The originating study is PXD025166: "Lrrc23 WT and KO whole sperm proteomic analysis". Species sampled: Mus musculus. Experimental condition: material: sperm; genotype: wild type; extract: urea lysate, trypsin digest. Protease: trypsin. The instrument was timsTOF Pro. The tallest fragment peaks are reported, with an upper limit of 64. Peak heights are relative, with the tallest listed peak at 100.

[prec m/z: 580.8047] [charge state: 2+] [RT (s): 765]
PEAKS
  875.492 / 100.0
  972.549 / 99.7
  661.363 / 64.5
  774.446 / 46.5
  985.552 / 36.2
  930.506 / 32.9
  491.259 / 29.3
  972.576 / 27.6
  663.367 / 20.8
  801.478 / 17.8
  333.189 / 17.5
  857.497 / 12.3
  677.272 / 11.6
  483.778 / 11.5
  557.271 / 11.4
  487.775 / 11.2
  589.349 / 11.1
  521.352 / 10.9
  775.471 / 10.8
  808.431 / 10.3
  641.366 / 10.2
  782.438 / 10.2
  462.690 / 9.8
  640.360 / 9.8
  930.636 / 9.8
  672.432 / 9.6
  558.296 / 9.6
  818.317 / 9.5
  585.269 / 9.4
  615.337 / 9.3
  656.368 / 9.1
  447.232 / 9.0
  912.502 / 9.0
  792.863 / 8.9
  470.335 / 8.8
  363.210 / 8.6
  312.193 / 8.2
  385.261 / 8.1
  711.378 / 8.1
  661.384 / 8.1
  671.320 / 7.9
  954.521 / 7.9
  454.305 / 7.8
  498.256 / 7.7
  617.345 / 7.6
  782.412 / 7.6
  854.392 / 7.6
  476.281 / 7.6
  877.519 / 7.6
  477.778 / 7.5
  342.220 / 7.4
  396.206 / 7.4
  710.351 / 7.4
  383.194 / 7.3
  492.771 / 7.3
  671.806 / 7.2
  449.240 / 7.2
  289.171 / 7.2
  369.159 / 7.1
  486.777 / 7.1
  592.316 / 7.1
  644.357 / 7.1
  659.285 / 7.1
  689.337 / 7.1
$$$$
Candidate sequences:
  [Carbamidomethyl]-MPTLGLGTWK - 75%
  M[Carbamidomethyl]PTLGLGTWK - 10%
Taxon: Mus musculus
Fragment matches for the leading candidate: y2 = 333.189; y4 = 491.259; y6 = 661.363; y7 = 774.446; y8 = 875.492; y9 = 972.549; y9 2+ = 486.777; b5 = 557.271; b3-H2O = 369.159